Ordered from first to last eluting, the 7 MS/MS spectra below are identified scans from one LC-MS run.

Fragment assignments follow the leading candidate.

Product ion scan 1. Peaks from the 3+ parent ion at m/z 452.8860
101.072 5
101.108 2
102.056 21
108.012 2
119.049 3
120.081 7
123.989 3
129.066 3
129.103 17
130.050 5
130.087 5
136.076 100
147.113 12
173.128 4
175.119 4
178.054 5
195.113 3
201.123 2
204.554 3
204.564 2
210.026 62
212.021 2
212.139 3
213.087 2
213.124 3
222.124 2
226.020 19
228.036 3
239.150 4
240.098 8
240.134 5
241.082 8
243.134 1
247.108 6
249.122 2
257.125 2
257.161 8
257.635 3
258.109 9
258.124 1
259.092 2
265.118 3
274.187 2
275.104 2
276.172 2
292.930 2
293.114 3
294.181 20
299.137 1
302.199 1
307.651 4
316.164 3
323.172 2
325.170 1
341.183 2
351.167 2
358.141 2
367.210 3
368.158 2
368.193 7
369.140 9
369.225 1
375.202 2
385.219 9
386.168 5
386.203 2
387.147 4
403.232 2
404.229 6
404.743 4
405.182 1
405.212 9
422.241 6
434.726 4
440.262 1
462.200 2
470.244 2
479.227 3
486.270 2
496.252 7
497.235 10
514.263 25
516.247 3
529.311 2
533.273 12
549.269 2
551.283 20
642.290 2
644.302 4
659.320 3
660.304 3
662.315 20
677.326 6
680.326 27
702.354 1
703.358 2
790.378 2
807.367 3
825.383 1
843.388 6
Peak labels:
147.113: y1 +K
294.181: y2 +F
422.241: y3 +Q
551.283: y4 +E
680.326: y5 +E
843.388: y6 +Y
257.161: b2 +KQ
385.219: b3 +Q
514.263: b4 +E
257.635: b4^2
677.326: b5 +Y
129.103: y1-H2O
130.087: y1-NH3
276.172: y2-H2O
404.229: y3-H2O
405.212: y3-NH3
533.273: y4-H2O
662.315: y5-H2O
825.383: y6-H2O
239.150: b2-H2O
240.134: b2-NH3
367.210: b3-H2O
368.193: b3-NH3
496.252: b4-H2O
497.235: b4-NH3
249.122: b4-NH3^2
659.320: b5-H2O
660.304: b5-NH3
101.108: a1
486.270: a4
240.098: int QE-H2O
241.082: int EE-H2O
257.125: int QQ
258.109: int QE
259.092: int EE
265.118: int EY-CO
275.104: int EY-H2O
293.114: int EY
368.158: int QQE-H2O
386.168: int QQE
101.072: immonium Q
102.056: immonium E
120.081: immonium F
136.076: immonium Y
Possible sequences:
#1 KQQEYEEQFK: very strong
Modifications: none | Stretches of unproven order: K1-Q2

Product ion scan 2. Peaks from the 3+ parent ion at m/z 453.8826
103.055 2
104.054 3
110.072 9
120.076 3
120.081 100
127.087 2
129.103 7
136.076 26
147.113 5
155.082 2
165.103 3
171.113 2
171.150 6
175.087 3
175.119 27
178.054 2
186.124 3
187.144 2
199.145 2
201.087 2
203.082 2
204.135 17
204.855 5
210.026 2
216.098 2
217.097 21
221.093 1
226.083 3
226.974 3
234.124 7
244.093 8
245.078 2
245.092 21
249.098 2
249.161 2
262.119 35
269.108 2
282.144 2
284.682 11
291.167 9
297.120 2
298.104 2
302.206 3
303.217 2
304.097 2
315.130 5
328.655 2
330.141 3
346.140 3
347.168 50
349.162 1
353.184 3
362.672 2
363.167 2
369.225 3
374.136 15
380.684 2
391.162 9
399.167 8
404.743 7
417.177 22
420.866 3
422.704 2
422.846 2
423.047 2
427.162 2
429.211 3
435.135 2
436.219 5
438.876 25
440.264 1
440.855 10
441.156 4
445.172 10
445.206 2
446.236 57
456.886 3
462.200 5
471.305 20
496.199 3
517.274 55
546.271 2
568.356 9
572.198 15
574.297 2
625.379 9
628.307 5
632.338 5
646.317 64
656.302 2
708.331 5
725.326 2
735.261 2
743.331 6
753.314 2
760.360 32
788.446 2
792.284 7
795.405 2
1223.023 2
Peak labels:
175.119: y1 +R
303.217: y2 +K
471.305: y4 +PA
568.356: y5 +P
284.682: y5^2
625.379: y6 +G
788.446: y7 +Y
546.271: y10^2 +DGM
269.108: b2 +HM
441.156: b4 +DG
572.198: b5 +M
735.261: b6 +Y
792.284: b7 +G
445.172: b8^2 +P
104.054: immonium M
110.072: immonium H
136.076: immonium Y
Possible sequences:
#1 HMDGMYGPPAKR: very strong
Modifications: none | Stretches of unproven order: H1-M2, D3-G4, P9-A10

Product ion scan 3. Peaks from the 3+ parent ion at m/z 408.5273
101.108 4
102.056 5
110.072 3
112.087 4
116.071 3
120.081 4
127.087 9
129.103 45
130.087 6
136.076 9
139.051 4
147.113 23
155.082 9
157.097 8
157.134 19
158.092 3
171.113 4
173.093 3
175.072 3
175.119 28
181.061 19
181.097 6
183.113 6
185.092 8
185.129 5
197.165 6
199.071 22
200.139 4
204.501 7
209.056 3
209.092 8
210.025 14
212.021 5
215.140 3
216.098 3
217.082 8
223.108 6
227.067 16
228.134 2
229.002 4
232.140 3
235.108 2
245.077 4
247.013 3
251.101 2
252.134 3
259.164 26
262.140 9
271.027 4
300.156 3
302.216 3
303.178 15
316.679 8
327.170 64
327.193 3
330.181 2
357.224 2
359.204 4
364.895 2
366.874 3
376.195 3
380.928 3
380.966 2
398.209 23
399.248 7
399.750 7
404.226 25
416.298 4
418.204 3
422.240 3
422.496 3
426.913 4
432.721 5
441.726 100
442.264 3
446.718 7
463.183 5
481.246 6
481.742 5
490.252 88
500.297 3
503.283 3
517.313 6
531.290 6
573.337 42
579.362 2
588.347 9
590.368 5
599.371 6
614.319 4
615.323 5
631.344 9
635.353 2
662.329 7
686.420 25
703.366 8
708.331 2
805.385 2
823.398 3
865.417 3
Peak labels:
175.119: y1 +R
259.164: y4^2 +SVR
316.679: y5^2 +D
398.209: y6^2 +Y
441.726: y7^2 +S
490.252: y8^2 +P
327.170: y8^3
245.077: b2 +ED
158.092: y1-NH3
500.297: y4-NH3
615.323: y5-NH3
865.417: y7-NH3
432.721: y7-H2O^2
481.246: y8-H2O^2
481.742: y8-NH3^2
227.067: b2-H2O
102.056: a1
217.082: a2
463.183: int DPSY
112.087: immonium R-NH3
136.076: immonium Y
Possible sequences:
#1 EDPSYDSVRR: very strong
Modifications: none | Stretches of unproven order: E1-D2, S7-R9

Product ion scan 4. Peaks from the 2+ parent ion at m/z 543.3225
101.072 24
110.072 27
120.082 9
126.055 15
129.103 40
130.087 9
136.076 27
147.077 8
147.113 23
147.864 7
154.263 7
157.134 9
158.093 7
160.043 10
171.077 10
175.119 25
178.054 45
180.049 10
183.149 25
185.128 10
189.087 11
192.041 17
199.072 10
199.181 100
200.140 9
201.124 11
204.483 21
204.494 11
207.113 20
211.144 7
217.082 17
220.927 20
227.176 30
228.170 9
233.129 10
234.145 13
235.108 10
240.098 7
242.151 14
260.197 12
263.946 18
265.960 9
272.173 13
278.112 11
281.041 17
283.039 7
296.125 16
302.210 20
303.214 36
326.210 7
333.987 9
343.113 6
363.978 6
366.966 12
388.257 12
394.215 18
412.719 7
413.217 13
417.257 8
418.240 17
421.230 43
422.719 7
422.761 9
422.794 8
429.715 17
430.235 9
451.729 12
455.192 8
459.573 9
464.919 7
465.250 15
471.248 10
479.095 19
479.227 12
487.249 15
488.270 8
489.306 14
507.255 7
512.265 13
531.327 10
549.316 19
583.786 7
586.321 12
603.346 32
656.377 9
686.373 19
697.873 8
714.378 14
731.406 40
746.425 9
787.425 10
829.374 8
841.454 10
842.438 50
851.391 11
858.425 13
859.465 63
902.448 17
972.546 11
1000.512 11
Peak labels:
147.113: y1 +K
260.197: y2 +L
388.257: y3 +Q
489.306: y4 +T
603.346: y5 +N
731.406: y6 +Q
859.465: y7 +Q
430.235: y7^2
972.546: y8 +L
227.176: b2 +LL
129.103: y1-H2O
130.087: y1-NH3
586.321: y5-NH3
714.378: y6-NH3
841.454: y7-H2O
842.438: y7-NH3
421.230: y7-H2O^2
199.181: a2
101.072: immonium Q
Possible sequences:
#1 LLQQNTQLK: very strong
Modifications: none | Stretches of unproven order: none

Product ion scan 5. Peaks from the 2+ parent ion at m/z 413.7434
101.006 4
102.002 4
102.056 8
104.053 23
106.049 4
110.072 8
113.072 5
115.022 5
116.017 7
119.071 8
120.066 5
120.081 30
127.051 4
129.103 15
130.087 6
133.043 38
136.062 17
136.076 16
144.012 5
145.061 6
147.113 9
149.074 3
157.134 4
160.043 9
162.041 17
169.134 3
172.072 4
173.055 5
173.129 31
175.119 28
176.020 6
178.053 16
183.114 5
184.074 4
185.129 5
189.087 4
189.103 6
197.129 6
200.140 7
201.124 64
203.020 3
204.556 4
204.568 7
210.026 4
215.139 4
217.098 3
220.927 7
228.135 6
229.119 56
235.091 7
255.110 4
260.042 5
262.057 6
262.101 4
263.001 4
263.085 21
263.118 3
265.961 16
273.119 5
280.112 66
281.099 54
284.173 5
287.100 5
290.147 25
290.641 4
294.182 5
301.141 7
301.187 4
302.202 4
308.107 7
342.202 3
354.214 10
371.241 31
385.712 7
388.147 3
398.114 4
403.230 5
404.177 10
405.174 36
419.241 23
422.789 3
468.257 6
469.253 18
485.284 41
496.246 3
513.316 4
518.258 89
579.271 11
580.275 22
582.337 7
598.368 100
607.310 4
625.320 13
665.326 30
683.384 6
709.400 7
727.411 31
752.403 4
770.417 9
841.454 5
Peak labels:
175.119: y1 +R
371.241: y3 +PV
485.284: y4 +N
598.368: y5 +I
727.411: y6 +E
229.119: b2 +VE
342.202: b3 +I
354.214: y3-NH3
468.257: y4-NH3
709.400: y6-H2O
201.124: a2
102.056: immonium E
Possible sequences:
#1 VEINPVR: very strong
Modifications: none | Stretches of unproven order: P5-V6
Probable second peptide in the scan: DGNLASTLGQHK, 3+, precursor 414.21. Ions: y1 147.113, b2 173.055, y2 284.173, b3 287.100, y4 469.253, y5 582.337, y6 683.384, y7 770.417, y8 841.454

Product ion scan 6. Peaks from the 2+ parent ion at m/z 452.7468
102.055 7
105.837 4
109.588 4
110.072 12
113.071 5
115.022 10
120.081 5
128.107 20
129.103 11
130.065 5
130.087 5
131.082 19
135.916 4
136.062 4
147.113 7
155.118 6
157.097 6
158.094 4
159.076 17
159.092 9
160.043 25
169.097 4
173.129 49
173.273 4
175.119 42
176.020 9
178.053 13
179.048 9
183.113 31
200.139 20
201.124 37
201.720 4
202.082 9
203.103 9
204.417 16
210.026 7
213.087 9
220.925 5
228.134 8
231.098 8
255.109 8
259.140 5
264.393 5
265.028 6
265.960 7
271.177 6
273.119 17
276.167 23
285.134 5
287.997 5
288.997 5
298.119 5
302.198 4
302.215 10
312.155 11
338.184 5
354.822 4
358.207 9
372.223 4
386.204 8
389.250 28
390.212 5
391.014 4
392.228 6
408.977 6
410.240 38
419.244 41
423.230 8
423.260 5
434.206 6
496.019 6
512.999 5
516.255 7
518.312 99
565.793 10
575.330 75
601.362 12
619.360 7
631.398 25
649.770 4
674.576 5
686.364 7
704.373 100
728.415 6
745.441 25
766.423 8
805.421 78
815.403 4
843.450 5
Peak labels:
175.119: y1 +R
276.167: y2 +T
389.250: y3 +I
575.330: y4 +W
704.373: y5 +E
805.421: y6 +T
201.124: b2 +VT
158.094: y1-NH3
259.140: y2-NH3
372.223: y3-NH3
686.364: y5-H2O
183.113: b2-H2O
312.155: b3-H2O
173.129: a2
203.103: int TE-CO
213.087: int TE-H2O
231.098: int TE
102.055: immonium E
159.092: immonium W
Possible sequences:
#1 VTEWITR: very strong
Modifications: none | Stretches of unproven order: none
Probable second peptide in the scan: ASNIVMLR, 2+, precursor 452.26. Ions: b2 159.076, b3 273.119, b4 386.204, y3 419.244, y4 518.312, y5 631.398, y6 745.441

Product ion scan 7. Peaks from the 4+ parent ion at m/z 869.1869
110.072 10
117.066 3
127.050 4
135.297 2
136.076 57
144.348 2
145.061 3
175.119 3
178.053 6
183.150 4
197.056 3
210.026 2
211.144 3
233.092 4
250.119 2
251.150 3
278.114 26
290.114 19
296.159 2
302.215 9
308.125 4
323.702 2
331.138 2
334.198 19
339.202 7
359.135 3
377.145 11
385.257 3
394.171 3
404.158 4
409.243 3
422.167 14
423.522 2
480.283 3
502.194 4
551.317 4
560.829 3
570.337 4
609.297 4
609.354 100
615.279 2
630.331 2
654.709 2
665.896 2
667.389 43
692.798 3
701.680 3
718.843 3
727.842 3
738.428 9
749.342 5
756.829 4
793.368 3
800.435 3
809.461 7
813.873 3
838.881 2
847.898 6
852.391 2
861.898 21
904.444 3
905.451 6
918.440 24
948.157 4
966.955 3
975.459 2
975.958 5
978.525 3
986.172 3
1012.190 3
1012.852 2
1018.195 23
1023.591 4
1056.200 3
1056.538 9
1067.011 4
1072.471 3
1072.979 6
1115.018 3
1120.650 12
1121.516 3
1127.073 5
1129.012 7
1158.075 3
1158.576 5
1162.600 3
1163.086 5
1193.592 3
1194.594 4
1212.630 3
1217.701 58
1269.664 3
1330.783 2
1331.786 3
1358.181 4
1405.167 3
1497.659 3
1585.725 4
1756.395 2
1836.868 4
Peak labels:
175.119: y1 +R
385.257: y3 +PL
570.337: y5 +GQ
667.389: y6 +P
334.198: y6^2
738.428: y7 +A
809.461: y8 +A
1023.591: y10 +TL
1120.650: y11 +P
560.829: y11^2
1217.701: y12 +P
609.354: y12^2
1330.783: y13 +L
665.896: y13^2
978.525: y19^2
1127.073: y21^2 +HC[Carbamidomethyl]
1162.600: y22^2 +A
905.451: y25^3 +YQV
948.157: y26^3 +Q
1018.195: y28^3 +PL
1056.200: y29^3 +N
145.061: b2 +GS
308.125: b3 +Y
422.167: b4 +N
852.391: b15^2
1072.471: b19^2
1129.012: b20^2 +L
127.050: b2-H2O
290.114: b3-H2O
404.158: b4-H2O
502.194: b5-NH3
615.279: b6-NH3
117.066: a2
394.171: a4
1158.576: prec^3
183.150: int PL-CO
211.144: int PL
250.119: int YN-CO
251.150: int HL
278.114: int YN
296.159: int PPT
339.202: int PLQ
409.243: int LPPT
480.283: int PPTLA
551.317: int PPTLAA
110.072: immonium H
136.076: immonium Y
1056.538: y29^3 iso1
1072.979: b19^2 iso1
1331.786: y13 iso1
Possible sequences:
#1 GSYNPLQYQVAHC[Carbamidomethyl]GQTAMHLPPTLAAPGQPLR: very strong
Modifications: carbamidomethylation on C13 | Stretches of unproven order: G1-S2, P5-L6, Y8-V10, H12-C13, G14-Q15, T16-H19, T23-L24, G28-Q29, P30-L31

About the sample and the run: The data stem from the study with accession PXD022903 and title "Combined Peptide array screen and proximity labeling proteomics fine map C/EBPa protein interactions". The specimen is from Homo sapiens. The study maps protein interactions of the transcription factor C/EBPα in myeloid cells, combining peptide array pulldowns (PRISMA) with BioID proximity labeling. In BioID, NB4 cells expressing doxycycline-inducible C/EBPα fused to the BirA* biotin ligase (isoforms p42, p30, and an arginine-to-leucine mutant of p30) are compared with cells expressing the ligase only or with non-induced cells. Sample conditions: strain: NB4; material: cells; extract: neutravidin pulldown of biotinylated proteins; method: BioID, label-free DDA, Q Exactive HF-X. Proteolysis was carried out with trypsin. Ion dissociation was performed by HCD.